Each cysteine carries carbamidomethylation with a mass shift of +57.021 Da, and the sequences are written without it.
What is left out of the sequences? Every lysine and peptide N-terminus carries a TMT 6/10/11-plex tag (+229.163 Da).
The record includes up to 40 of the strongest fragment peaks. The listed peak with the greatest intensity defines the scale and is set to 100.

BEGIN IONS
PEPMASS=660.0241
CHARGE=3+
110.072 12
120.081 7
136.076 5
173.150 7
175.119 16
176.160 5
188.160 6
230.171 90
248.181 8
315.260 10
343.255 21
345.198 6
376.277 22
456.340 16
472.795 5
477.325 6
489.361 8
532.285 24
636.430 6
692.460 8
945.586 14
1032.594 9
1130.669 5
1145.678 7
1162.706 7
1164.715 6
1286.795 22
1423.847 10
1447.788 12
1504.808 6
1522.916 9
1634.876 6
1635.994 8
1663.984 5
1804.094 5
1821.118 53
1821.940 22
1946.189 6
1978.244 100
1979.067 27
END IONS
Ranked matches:
#1 DGCIKLWDGVSNR | strong, 90%
Modified residues: only the fixed ones; Chemical formula: C80[13C]8H142N22[15N]2O25S; Calculated monoisotopic mass: 1977.0508 Da; Precursor mass error: -0.2 ppm; Share of listed intensity explained: 24%; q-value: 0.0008; Taxon: Homo sapiens
Peaks accounted for: 175.119 -> y1; 230.171 -> whole tag; 345.198 -> b1; 532.285 -> y5; 1032.594 -> b5; 1145.678 -> b6

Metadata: The sample derives from Homo sapiens. Conditions of this sample: strain: iPSC line with NKX2-1 GFP and SFTPC tdTomato reporters; material: iPSC-derived alveolar epithelial type 2 cells; genotype: doxycycline-inducible KRAS G12D in AAVS1; extract: whole proteome; tmt mix: doxycycline vs vehicle. Digested with trypsin. Spectra were acquired on Q Exactive HF-X. Processing: isotope clusters collapsed and converted to charge 1; other peaks left as measured.